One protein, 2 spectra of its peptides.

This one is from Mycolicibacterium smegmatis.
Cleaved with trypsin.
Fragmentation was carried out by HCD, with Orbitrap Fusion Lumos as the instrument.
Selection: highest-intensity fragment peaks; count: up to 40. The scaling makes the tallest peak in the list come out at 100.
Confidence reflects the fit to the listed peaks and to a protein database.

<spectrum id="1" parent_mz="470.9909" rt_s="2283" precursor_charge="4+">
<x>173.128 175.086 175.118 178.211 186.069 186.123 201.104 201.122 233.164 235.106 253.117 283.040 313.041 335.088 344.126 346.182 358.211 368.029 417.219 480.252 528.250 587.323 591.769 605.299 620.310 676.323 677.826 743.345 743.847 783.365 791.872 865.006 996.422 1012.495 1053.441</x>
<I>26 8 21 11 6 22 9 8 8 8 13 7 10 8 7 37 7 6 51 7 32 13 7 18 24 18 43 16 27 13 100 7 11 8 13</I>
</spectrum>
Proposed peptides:
  IGKPMDFSRFDGLAGNR (firm, 99%)
Peaks accounted for: 791.87 -> y14 2+ | 417.22 -> y4 | 677.83 -> y12 2+ | 346.18 -> y3 | 528.25 -> y14 3+ | 743.85 -> y13 2+ isotope | 620.31 -> y11 2+ | 186.12 -> internal GK | 175.12 -> y1 | 676.32 -> b12 2+ | 743.35 -> y13 2+ | 587.32 -> y6 | 783.37 -> y14-NH3 2+ | 235.11 -> internal FS | 344.13 -> internal PMD

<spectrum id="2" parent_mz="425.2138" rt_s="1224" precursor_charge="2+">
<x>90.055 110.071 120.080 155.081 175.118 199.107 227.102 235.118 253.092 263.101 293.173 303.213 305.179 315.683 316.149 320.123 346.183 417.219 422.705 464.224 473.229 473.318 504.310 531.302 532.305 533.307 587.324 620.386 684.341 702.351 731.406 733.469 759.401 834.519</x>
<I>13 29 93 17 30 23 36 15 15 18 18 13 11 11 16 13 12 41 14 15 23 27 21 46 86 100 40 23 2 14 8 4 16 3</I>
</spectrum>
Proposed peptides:
  FDGLAGNR (firm, 99%)
Peaks accounted for: 120.08 -> immonium F | 417.22 -> y4 | 587.32 -> y6 | 175.12 -> y1 | 263.10 -> b2 | 702.35 -> y7 | 320.12 -> b3 | 346.18 -> y3 | 684.34 -> y7-H2O
Probable co-eluting peptide: QAVTNPHNTLFAVKR (4+, m/z 424.74): 303.21 -> y2 | 473.32 -> y4 | 620.39 -> y5 | 733.47 -> y6 | 834.52 -> y7

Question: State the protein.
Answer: 1-acylglycerol-3-phosphate O-acyltransferase (MSMEG_4248, A0R037).

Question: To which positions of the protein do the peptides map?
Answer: IGKPMDFSRFDGLAGNR (174-190), FDGLAGNR (183-190).

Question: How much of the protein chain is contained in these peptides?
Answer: 17 of its 241 residues (7%).